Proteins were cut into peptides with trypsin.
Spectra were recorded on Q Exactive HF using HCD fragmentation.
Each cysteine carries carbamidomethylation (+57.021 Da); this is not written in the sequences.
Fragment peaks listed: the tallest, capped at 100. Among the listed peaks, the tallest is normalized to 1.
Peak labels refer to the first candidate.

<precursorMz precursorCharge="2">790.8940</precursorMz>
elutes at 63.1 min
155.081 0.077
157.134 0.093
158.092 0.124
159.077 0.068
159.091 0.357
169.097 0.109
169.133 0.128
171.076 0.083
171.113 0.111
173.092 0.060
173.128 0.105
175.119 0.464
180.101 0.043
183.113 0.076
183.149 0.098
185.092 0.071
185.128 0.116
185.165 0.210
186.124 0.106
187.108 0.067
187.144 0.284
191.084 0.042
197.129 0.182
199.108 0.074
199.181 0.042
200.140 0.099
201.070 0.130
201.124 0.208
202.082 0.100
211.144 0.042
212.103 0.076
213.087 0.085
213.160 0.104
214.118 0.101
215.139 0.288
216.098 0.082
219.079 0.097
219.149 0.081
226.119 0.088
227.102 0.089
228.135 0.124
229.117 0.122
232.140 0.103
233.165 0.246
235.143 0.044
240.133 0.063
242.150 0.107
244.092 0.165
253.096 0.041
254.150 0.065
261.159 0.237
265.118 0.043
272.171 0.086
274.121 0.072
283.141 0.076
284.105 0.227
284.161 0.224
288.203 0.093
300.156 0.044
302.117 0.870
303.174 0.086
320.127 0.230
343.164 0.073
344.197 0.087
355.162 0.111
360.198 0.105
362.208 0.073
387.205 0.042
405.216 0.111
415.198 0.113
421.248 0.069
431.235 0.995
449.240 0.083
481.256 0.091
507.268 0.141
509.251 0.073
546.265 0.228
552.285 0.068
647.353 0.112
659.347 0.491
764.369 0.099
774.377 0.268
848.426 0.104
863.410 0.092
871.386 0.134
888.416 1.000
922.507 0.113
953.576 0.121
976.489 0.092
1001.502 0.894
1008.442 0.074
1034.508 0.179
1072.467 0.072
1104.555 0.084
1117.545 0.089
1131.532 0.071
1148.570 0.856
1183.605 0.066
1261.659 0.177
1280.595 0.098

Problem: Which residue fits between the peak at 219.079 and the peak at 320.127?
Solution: Subtraction gives 101.048, which matches the residue mass of threonine (T) (101.048).

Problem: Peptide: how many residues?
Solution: Residue count: 15.

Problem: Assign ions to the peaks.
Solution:
175.119: y1
232.140: y2
303.174: y3
360.198: y4
431.235: y5
546.265: y6
659.347: y7
774.377: y8
888.416: y9
1001.502: y10
1148.570: y11
1261.659: y12
219.079: b2
320.127: b3
158.092: y1-NH3
871.386: y9-NH3
1131.532: y11-NH3
201.070: b2-H2O
302.117: b3-H2O
415.198: b4-H2O
191.084: a2
187.144: int. TL-CO
197.129: int. TL-H2O
200.140: int. IN-CO
201.124: int. DL-CO
215.139: int. TL
228.135: int. IN
229.117: int. DL
233.165: int. LF-CO
244.092: int. DAG
261.159: int. LF
300.156: int. LDA
343.164: int. IND
344.197: int. TLF-H2O
362.208: int. TLF
449.240: int. STLF

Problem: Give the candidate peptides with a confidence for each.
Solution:
1) MSTLFINDLDAGAGR, near certain

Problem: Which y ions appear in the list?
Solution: y1, y2, y3, y4, y5, y6, y7, y8, y9, y10, y11 and y12.